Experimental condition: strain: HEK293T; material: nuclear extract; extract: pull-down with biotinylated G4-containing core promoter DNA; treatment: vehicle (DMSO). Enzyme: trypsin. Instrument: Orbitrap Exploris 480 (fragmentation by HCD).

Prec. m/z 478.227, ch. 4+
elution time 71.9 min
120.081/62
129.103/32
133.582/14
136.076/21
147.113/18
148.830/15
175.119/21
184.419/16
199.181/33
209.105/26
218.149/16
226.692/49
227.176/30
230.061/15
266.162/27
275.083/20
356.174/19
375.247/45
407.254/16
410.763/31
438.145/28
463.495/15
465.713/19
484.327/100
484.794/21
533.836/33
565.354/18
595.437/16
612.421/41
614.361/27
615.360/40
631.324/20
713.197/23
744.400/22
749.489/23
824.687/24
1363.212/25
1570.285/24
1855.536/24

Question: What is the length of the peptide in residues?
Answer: Residues: 15.

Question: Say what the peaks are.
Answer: y(1) at 175.119; y(4) at 484.327; y(5) at 612.421; y(6) at 749.489; y(6)(2+) at 375.247; y(7)(2+) at 410.763; y(9)(2+) at 533.836; b(2) at 275.083; b(3) at 438.145; b(5) at 713.197; int. AH at 209.105; int. HK at 266.162; int. FAH at 356.174; imm. F at 120.081; imm. Y at 136.076

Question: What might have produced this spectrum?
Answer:
#1 C(+57.02)NYC(+57.02)DMVFAHKPVLR | 99%